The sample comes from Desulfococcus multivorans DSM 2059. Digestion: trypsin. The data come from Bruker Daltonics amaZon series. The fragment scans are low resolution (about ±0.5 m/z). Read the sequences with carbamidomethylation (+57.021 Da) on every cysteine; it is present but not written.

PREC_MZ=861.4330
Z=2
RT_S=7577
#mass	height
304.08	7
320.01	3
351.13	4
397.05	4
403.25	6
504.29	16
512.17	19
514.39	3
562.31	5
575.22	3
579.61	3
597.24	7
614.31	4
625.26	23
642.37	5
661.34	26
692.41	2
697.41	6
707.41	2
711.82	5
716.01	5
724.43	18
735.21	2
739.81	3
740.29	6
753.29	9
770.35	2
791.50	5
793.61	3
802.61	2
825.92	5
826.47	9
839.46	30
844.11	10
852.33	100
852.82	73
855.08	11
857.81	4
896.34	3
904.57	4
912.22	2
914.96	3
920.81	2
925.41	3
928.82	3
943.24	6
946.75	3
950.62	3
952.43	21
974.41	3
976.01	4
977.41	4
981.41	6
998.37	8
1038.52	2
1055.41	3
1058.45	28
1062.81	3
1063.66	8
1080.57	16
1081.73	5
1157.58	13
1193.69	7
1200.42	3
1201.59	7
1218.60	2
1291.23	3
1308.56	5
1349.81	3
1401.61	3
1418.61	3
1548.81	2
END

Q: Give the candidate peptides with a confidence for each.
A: QDGIDIQIDGYTVER
Probability: 99%

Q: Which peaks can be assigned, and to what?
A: y2 = 304.08; b4-NH3 = 397.05; y3 = 403.25; y4 = 504.29; b5-NH3 = 512.17; a6 = 614.31; b6-NH3 = 625.26; b6 = 642.37; y6-NH3 = 707.41; y6 = 724.43; b7-NH3 = 753.29; b7 = 770.35; y7 = 839.46; precursor-H2O(2+) = 852.33; y8 = 952.43; b9-NH3 = 981.41; b9 = 998.37; b10-NH3 = 1038.52; b10 = 1055.41; y9 = 1080.57; y9 13C = 1081.73; y10 = 1193.69; b11-NH3 = 1201.59; b11 = 1218.60; y11 = 1308.56; b13-NH3 = 1401.61; b13 = 1418.61

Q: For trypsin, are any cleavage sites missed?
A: Zero.

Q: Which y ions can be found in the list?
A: y2, y3, y4, y6, y7, y8, y9, y10 and y11.

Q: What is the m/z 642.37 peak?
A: m/z 642.37 is labelled b6, which refers to the first 6 residues (QDGIDI), charge 1+.

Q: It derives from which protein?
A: Methylene-tetrahydrofolate reductase domain-containing protein (dsmv_3493, S7UJP4), residues 55 to 69.